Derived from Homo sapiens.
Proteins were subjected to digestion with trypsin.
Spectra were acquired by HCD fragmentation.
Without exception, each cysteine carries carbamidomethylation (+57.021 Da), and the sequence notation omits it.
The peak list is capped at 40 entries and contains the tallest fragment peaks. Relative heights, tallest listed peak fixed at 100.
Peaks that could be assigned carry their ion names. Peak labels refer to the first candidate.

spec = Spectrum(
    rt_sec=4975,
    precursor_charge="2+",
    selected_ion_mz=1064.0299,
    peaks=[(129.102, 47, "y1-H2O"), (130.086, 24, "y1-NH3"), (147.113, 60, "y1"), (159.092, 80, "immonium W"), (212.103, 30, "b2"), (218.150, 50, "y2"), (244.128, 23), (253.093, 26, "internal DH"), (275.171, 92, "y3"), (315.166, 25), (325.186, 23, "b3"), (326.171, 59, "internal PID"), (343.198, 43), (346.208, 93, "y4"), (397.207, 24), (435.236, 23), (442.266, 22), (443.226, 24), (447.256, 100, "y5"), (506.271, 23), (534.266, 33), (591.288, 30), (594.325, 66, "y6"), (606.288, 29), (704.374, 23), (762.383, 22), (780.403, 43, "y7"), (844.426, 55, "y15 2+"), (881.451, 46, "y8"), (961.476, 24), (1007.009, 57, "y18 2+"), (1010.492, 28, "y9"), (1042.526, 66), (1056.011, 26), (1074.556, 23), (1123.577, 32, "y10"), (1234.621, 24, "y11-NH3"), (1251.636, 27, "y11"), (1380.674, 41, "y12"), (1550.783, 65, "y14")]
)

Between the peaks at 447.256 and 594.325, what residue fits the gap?
The step is 147.069; phenylalanine (F) has residue mass 147.068 and matches it.

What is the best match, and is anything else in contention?
[+43.0058]-APIDHGLEQLETWFTAGAK (0.99)

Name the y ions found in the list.
y1, y2, y3, y4, y5, y6, y7, y8, y9, y10, y11, y12, y14, y15 and y18.